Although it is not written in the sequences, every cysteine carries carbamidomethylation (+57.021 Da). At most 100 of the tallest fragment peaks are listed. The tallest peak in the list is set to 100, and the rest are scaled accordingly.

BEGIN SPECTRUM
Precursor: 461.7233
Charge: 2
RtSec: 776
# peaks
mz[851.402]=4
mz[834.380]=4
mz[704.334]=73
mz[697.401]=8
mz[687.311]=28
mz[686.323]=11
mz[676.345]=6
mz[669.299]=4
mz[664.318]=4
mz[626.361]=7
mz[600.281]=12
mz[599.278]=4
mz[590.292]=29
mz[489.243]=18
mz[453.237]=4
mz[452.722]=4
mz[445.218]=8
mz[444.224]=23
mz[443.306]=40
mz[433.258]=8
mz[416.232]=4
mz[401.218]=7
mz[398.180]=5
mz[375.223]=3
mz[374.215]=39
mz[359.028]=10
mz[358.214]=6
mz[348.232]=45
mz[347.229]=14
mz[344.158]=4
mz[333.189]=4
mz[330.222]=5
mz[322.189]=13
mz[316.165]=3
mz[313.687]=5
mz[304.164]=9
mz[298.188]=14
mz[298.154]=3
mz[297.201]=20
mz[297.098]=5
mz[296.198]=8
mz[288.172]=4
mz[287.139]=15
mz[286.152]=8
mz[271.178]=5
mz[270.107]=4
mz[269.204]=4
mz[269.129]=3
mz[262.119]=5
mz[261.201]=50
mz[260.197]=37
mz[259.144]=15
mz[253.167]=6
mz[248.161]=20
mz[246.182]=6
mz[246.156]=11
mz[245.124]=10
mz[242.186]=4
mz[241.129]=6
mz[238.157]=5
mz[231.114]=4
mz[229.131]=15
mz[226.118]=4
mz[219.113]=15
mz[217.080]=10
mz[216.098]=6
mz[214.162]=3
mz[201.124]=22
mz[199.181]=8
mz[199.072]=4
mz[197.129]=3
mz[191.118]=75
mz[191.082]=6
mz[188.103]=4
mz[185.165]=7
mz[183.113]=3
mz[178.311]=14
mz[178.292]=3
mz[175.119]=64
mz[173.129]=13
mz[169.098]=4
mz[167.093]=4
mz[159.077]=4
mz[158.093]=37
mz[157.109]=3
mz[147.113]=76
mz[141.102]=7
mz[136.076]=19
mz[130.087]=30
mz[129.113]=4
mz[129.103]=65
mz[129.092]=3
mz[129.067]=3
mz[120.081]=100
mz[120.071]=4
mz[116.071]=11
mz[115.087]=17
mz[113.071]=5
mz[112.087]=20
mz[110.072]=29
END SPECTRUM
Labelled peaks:
  175.119 y1 +R
  374.215 y3 +AQ
  489.243 y4 +D
  245.124 y4^2
  590.292 y5 +T
  704.334 y6 +N
  851.402 y7 +F
  219.113 b2 +AF
  157.109 y1-H2O
  158.093 y1-NH3
  286.152 y2-NH3
  287.139 y5-NH3^2
  686.323 y6-H2O
  687.311 y6-NH3
  344.158 y6-NH3^2
  834.380 y7-NH3
  191.118 a2
  452.722 precursor-H2O^2
  112.087 imm(R-NH3)
  120.081 imm(F)
  129.113 imm(R)
Sequence: AFNTDAQR
Match probability: 99%
Elemental formula: C38H59N13O14 | Calculated monoisotopic mass: 921.4304 Da | Share of listed intensity explained: 38% | Cleavages seen: 6 of 7 | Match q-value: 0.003 | Observed mass: 921.432 Da

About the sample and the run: The protease used was trypsin. Recorded with HCD fragmentation (instrument: Orbitrap Fusion Lumos).